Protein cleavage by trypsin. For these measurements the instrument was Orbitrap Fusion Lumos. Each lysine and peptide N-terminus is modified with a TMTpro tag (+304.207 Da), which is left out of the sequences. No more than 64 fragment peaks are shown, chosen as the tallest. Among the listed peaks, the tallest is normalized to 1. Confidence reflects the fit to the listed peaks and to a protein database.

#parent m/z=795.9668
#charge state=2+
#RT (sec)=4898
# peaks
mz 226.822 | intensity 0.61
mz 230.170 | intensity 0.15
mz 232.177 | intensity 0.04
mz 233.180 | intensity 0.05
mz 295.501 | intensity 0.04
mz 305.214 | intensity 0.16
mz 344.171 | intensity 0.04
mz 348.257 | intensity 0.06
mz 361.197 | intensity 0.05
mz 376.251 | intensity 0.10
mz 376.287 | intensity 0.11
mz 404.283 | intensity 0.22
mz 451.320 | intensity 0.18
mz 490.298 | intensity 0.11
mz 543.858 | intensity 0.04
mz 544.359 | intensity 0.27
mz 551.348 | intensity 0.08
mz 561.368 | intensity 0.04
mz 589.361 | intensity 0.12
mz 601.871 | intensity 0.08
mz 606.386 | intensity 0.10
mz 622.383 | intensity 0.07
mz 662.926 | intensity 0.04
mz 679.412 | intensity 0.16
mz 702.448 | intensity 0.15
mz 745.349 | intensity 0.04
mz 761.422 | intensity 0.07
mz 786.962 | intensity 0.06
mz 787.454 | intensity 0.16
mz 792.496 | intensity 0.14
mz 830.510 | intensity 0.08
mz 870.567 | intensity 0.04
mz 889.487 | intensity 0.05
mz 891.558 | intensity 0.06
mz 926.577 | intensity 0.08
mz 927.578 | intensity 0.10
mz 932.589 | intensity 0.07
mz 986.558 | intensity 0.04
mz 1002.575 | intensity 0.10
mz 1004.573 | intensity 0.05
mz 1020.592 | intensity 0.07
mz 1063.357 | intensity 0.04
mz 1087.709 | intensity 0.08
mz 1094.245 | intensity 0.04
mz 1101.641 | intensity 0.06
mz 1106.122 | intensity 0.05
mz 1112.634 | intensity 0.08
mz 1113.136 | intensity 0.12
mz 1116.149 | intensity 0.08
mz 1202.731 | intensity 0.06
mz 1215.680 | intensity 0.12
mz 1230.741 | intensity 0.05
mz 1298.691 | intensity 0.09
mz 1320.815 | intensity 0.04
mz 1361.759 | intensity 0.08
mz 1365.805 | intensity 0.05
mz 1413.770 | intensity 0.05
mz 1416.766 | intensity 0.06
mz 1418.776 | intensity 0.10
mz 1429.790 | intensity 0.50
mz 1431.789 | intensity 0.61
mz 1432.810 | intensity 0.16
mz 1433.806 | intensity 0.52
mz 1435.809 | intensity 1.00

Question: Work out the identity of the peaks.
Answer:
ion	m/z
intact tag	305.214
y2-NH3	344.171
a1	348.257
y2	361.197
b1	376.251
b2	490.298
a3	561.368
b3	589.361
b4	702.448
y6	761.422
precursor-H2O^2	786.962
precursor-NH3^2	787.454
b5	830.510
y7	889.487
b7-H2O	986.558
y8	1002.575
b7	1004.573
y9	1101.641
y10	1215.680
b9	1230.741

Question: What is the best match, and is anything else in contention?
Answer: ANVLQSSILWR
ID confidence: 99%
Runners-up: none in contention

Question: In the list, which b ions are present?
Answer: b1, b2, b3, b4, b5, b7 and b9.